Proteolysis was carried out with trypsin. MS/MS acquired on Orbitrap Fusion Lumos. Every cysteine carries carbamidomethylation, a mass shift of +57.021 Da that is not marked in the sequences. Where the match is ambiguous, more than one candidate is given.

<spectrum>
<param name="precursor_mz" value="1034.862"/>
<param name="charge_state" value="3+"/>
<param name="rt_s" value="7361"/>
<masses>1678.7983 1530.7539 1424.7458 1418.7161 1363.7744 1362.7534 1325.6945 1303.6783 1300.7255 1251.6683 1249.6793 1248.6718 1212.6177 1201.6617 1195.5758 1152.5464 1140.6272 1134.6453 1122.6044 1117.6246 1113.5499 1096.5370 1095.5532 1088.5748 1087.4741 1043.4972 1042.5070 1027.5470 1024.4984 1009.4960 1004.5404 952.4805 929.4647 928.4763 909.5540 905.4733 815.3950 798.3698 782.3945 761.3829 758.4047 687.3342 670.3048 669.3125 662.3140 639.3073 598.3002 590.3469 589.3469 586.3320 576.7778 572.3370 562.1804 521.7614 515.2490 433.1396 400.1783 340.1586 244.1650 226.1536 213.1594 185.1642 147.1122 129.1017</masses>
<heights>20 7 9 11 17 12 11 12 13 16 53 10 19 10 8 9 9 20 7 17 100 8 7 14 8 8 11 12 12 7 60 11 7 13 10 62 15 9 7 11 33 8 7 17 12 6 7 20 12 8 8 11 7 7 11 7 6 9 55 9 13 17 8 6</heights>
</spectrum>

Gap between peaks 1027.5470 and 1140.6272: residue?
Difference 113.0802, in line with leucine or isoleucine (L/I) (residue mass 113.0841).

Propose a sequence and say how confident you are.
{"VIPSTNTSVQLNAVMEDGEIVFGETNIPK": "98%"}

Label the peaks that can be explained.
| m/z | ion |
|---|---|
| 129.1017 | y1-18 |
| 147.1122 | y1 |
| 185.1642 | a2 |
| 213.1594 | b2 |
| 226.1536 | y2-18 |
| 244.1650 | y2 |
| 433.1396 | internal MEDG |
| 572.3370 | y5 |
| 758.4047 | y7 |
| 782.3945 | b8-18 |
| 905.4733 | y8 |
| 1004.5404 | y9 |
| 1027.5470 | b10 |
| 1117.6246 | y10 |
| 1122.6044 | b11-18 |
| 1140.6272 | b11 |
| 1303.6783 | y12 |
| 1325.6945 | b13 |
| 1418.7161 | y13 |
| 1678.7983 | y15 |

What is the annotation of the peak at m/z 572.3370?
The ion y5 accounts for m/z 572.3370: the last 5 residues (TNIPK), charge 1+.

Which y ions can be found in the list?
y1, y2, y5, y7, y8, y9, y10, y12, y13 and y15.

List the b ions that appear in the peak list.
b2, b10, b11 and b13.